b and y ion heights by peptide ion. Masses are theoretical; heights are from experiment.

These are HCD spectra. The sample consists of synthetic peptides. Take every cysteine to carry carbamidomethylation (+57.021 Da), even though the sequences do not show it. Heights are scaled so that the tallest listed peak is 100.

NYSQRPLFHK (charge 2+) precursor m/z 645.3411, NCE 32
147.113 | 26.90 <y1>
278.114 | 20.48 <b2>
284.172 | 46.00 <y2>
365.146 | 4.63 <b3>
430.225 | 2.68 <b7^2>
431.240 | 10.98 <y3>
503.759 | 3.59 <b8^2>
506.788 | 11.53 <y8^2>
572.288 | 23.68 <b9^2>
588.320 | 12.90 <y9^2>
641.377 | 14.31 <y5>
649.305 | 20.56 <b5>
797.478 | 8.48 <y6>
859.442 | 22.96 <b7>
925.537 | 9.41 <y7>
1006.510 | 100.00 <b8>
1012.569 | 40.60 <y8>
1143.569 | 27.20 <b9>
1175.632 | 1.74 <y9>

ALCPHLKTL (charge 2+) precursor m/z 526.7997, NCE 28
132.102 | 37.13 <y1>
185.128 | 21.64 <b2>
233.150 | 24.18 <y2>
306.197 | 18.49 <y5^2>
345.159 | 30.93 <b3>
354.724 | 13.17 <y6^2>
361.245 | 24.88 <y3>
434.739 | 60.69 <y7^2>
611.388 | 29.10 <y5>
708.440 | 100.00 <y6>
820.450 | 18.82 <b7>
868.471 | 43.53 <y7>

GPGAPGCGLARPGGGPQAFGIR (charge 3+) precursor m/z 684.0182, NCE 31
155.081 | 32.57 <b2>
175.119 | 11.27 <y1>
212.103 | 48.00 <b3>
283.140 | 51.56 <b4>
345.224 | 1.51 <y3>
380.193 | 3.76 <b5>
528.783 | 2.30 <y11^2>
603.296 | 2.08 <b14^2>
606.833 | 2.85 <y12^2>
642.352 | 7.84 <y13^2>
727.405 | 10.40 <y15^2>
807.420 | 8.04 <y16^2>
835.931 | 10.47 <y17^2>
884.457 | 100.00 <y18^2>
919.976 | 2.97 <y19^2>
948.487 | 10.57 <y20^2>
1056.558 | 4.19 <y11>

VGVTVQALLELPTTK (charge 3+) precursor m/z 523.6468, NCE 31
147.113 | 7.33 <y1>
157.097 | 22.30 <b2>
223.634 | 14.31 <y4^2>
248.160 | 3.62 <y2>
256.166 | 9.92 <b3>
357.213 | 37.82 <b4>
401.239 | 5.69 <y7^2>
446.261 | 63.87 <y4>
456.282 | 30.66 <b5>
559.345 | 32.30 <y5>
584.340 | 44.63 <b6>
655.377 | 99.71 <b7>
688.388 | 70.07 <y6>
768.461 | 32.08 <b8>
801.472 | 100.00 <y7>
881.545 | 6.46 <b9>
914.556 | 26.98 <y8>
985.593 | 19.52 <y9>
1010.588 | 8.36 <b10>
1113.651 | 6.18 <y10>

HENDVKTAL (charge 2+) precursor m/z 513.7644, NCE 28
132.102 | 10.17 <y1>
203.139 | 25.34 <y2>
267.109 | 60.84 <b2>
304.187 | 20.00 <y3>
362.175 | 5.00 <b6^2>
381.152 | 5.62 <b3>
412.698 | 58.45 <b7^2>
432.282 | 21.72 <y4>
448.217 | 95.36 <b8^2>
496.179 | 68.26 <b4>
531.350 | 28.34 <y5>
595.247 | 100.00 <b5>
646.377 | 3.86 <y6>
723.342 | 71.58 <b6>
760.420 | 34.47 <y7>
824.390 | 8.57 <b7>
889.463 | 32.25 <y8>
895.427 | 3.76 <b8>

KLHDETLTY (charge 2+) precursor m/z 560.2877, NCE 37
182.081 | 100.00 <y1>
242.186 | 5.86 <b2>
283.129 | 64.36 <y2>
312.161 | 2.38 <b5^2>
362.685 | 14.07 <b6^2>
379.245 | 11.46 <b3>
419.227 | 8.75 <b7^2>
494.272 | 12.27 <b4>
623.315 | 10.42 <b5>
724.362 | 32.01 <b6>
837.446 | 26.44 <b7>
938.494 | 6.90 <b8>